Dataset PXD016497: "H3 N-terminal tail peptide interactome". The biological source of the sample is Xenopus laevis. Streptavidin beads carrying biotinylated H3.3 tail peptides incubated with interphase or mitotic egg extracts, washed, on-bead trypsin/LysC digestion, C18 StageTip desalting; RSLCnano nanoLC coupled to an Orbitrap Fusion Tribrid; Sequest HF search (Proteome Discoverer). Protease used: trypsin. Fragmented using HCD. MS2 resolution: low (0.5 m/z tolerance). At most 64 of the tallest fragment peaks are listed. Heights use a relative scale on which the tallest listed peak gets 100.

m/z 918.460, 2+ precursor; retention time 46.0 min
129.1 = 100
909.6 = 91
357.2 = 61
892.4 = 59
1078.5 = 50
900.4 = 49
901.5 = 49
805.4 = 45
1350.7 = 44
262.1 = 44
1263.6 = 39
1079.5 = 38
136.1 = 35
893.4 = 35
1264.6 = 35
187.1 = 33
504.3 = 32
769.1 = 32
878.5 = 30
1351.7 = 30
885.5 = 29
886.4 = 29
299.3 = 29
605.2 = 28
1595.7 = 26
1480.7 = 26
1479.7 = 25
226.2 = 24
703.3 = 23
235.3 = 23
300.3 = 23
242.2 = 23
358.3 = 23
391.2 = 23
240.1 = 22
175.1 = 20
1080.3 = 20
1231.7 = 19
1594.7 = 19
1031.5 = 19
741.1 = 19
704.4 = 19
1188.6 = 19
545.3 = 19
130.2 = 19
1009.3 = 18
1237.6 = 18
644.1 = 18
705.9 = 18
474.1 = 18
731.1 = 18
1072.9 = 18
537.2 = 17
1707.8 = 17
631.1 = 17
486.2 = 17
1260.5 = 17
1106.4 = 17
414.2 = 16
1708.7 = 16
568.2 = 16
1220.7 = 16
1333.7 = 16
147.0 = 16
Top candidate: KLDESGQWSSLTIESR, probability 0.99
Mods: none
Molecular formula: C78H126N22O29
Calculated mass: 1834.9061 Da
Bond coverage: 13 of 15
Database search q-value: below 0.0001
Protein match: LOC100037132 protein (ecpas.L, A2RV60)
Organism: Xenopus laevis
Neutral mass: 1834.905 Da
Order not shown by the fragments: G6-Q7, S10-L11
Fragment matches:
| m/z | ion |
|---|---|
| 175.1 | y(1) |
| 242.2 | b(2) |
| 262.1 | y(2) |
| 357.2 | b(3) |
| 391.2 | y(3) |
| 486.2 | b(4) |
| 504.3 | y(4) |
| 545.3 | a(5) |
| 605.2 | y(5) |
| 805.4 | y(7) |
| 892.4 | y(8) |
| 893.4 | y(8) 13C |
| 909.6 | precursor-H2O++ |
| 1031.5 | b(9) |
| 1078.5 | y(9) |
| 1079.5 | y(9) 13C |
| 1188.6 | y(10)-H2O |
| 1231.7 | b(11) |
| 1263.6 | y(11) |
| 1264.6 | y(11) 13C |
| 1350.7 | y(12) |
| 1351.7 | y(12) 13C |
| 1479.7 | y(13) |
| 1480.7 | y(13) 13C |
| 1594.7 | y(14) |
| 1707.8 | y(15) |
| 1708.7 | y(15) 13C |